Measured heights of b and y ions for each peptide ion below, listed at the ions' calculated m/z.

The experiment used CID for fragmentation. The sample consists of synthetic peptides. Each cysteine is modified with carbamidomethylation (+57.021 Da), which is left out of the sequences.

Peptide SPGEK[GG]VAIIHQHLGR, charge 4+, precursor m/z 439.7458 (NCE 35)
173.116	2	y3^2+
185.092	8	b2
232.140	4	y2
241.645	1	y4^2+
242.114	3	b3
249.805	2	y6^3+
287.500	4	y7^3+
305.675	3	y5^2+
307.151	5	b5^2+
325.195	12	y8^3+
345.224	6	y3
348.874	27	y9^3+
356.685	27	b6^2+
371.156	7	b4
374.204	25	y6^2+
381.896	7	y10^3+
382.880	10	b10^3+
392.203	12	b7^2+
425.567	46	b11^3+
430.746	50	y7^2+
448.745	2	b8^2+
462.609	15	y11^3+
471.253	5	b12^3+
482.283	7	y4
487.288	95	y8^2+
505.287	7	b9^2+
508.948	4	b13^3+
522.807	100	y9^2+
524.630	69	y13^3+
527.955	4	b14^3+
556.981	17	y14^3+
572.341	21	y10^2+
573.817	8	b10^2+
610.342	8	y5
613.294	6	b5
693.410	1	y11^2+
706.376	2	b12^2+
712.362	8	b6
747.401	3	y6
783.400	5	b7
896.484	2	b8

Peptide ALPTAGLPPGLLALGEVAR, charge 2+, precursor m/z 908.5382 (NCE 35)
454.266	1	b5
511.287	5	b6
531.289	1	y5
596.856	8	y12^2+
624.372	28	b7
644.373	1	y6
816.478	30	y17^2+
828.494	1	y8
1095.652	2	y11
1192.705	100	y12
1285.788	1	b14
1305.789	2	y13
1362.810	7	y14

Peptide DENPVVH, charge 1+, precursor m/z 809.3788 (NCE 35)
245.077	9	b2
255.145	8	y2
359.120	3	b3
451.266	63	y4
456.173	21	b4
555.241	46	b5
565.309	51	y5
654.309	100	b6
694.352	35	y6

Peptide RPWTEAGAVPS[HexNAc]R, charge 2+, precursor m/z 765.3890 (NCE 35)
254.161	38	b2
430.727	2	y7^2+
435.217	2	b8^2+
440.240	3	b3
465.230	3	y2
484.751	2	b9^2+
495.249	1	y8^2+
533.277	2	b10^2+
541.288	4	b4
562.283	66	y3
661.352	12	y4
670.331	76	b5
678.333	3	b11^2+
687.338	2	y11^2+
732.389	12	y5
741.368	8	b6
789.410	13	y6
798.389	4	b7
860.447	100	y7
869.426	19	b8
968.495	99	b9
989.490	10	y8
1065.548	3	b10
1090.537	21	y9
1276.617	71	y10
1355.659	27	b11
1373.670	81	y11

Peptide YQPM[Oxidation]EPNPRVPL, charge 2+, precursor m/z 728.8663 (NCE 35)
229.155	2	y2
292.129	4	b2
581.377	3	y5
583.305	100	y10^2+
614.793	2	b10^2+
647.335	1	y11^2+
663.319	5	b11^2+
665.260	2	b5
792.473	7	y7
876.356	2	b7
921.515	2	y8
1165.603	19	y10
1228.578	4	b10

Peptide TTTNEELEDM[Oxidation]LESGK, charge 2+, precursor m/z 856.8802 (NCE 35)
291.166	28	y3
418.193	3	b4
420.209	22	y4
533.293	19	y5
547.236	17	b5
648.287	3	y11^2+
676.278	14	b6
680.328	24	y6
705.309	5	y12^2+
755.833	60	y13^2+
789.362	16	b7
795.355	93	y7
806.356	9	y14^2+
918.405	15	b8
924.398	100	y8
1033.432	14	b9
1037.482	76	y9
1166.525	68	y10
1180.467	8	b10
1293.552	16	b11
1295.567	26	y11
1409.610	15	y12
1422.594	36	b12
1509.626	10	b13
1510.658	14	y13
1566.648	4	b14

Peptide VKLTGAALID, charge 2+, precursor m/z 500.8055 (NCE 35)
228.171	12	b2
247.129	23	y2
285.684	2	b6^2+
341.255	18	b3
360.213	7	y3
377.745	23	b8^2+
431.250	20	y4
434.287	70	b9^2+
442.302	27	b4
451.271	6	y9^2+
559.309	14	y6
570.361	31	b6
641.398	26	b7
660.356	10	y7
754.482	100	b8
773.440	19	y8
867.566	28	b9
901.535	3	y9

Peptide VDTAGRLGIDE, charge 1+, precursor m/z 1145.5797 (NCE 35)
600.310	4	b6
759.400	2	y7
830.437	2	y8
883.500	3	b9
931.484	100	y9
998.527	85	b10

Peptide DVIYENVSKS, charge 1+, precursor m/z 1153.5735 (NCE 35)
328.187	2	b3
420.245	2	y4
491.250	7	b4
534.288	20	y5
620.293	14	b5
663.331	12	y6
734.336	26	b6
826.394	30	y7
833.404	100	b7
920.436	22	b8
939.478	15	y8
1038.547	25	y9
1048.531	7	b9

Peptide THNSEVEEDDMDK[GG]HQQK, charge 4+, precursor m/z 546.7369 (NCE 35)
239.114	3	b2
285.119	4	b5^2+
334.654	6	b6^2+
353.157	1	b3
381.845	3	y8^3+
391.717	8	y5^2+
399.175	8	b7^2+
420.188	1	y9^3+
440.189	4	b4
449.230	2	y6^2+
463.696	8	b8^2+
506.216	4	y11^3+
514.751	5	y7^2+
521.210	2	b9^2+
539.239	2	y12^3+
569.231	35	b5
572.264	11	y8^2+
629.778	39	y9^2+
649.278	2	y15^3+
668.300	20	b6
679.945	3	b16^3+
694.299	91	y10^2+
701.757	2	b12^2+
758.820	100	y11^2+
797.342	6	b7
808.354	16	y12^2+

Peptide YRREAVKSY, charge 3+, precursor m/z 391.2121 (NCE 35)
182.081	15	y1
238.640	2	b3^2+
269.113	11	y2
303.161	7	b4^2+
320.172	2	b2
338.680	3	b5^2+
397.208	4	y3
452.262	93	b7^2+
476.273	1	b3
496.277	10	y4
504.783	100	y8^2+
567.314	2	y5